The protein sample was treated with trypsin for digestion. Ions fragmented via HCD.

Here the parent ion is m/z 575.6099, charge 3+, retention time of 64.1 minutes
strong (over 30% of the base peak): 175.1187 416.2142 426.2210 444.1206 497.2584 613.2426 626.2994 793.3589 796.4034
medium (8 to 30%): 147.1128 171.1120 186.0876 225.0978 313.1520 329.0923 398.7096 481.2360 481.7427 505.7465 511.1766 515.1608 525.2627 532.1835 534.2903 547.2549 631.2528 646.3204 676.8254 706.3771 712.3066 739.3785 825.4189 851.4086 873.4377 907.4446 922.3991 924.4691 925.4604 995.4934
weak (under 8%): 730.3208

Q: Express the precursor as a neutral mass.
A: Result 1723.808 Da; calc: (m/z − 1.00728) × 3.

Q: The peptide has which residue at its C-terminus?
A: Arginine, written R.

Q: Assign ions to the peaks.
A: 175.1187 (y1 +R); 426.2210 (y4 +GGH); 497.2584 (y5 +A); 626.2994 (y6 +E); 739.3785 (y7 +L); 796.4034 (y8 +G); 398.7096 (y8++); 924.4691 (y9 +Q); 995.4934 (y10 +A); 186.0876 (b2 +QG); 532.1835 (b5 +C[Carbamidomethyl]DA); 631.2528 (b6 +V); 730.3208 (b7 +V); 907.4446 (y9-NH3); 329.0923 (b3-NH3); 444.1206 (b4-NH3); 515.1608 (b5-NH3); 613.2426 (b6-H2O); 712.3066 (b7-H2O); 171.1120 (internal AV)

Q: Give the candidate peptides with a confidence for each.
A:
1. QGC[Carbamidomethyl]DAVVAQGLEAGGHR - confident, 99%
Apparently also in the isolation window: AGTEM[Oxidation]VMPGDK (2+, m/z 576.26): 147.1128 (y1); 416.2142 (y4); 547.2549 (y5); 646.3204 (y6); 793.3589 (y7); 922.3991 (y8)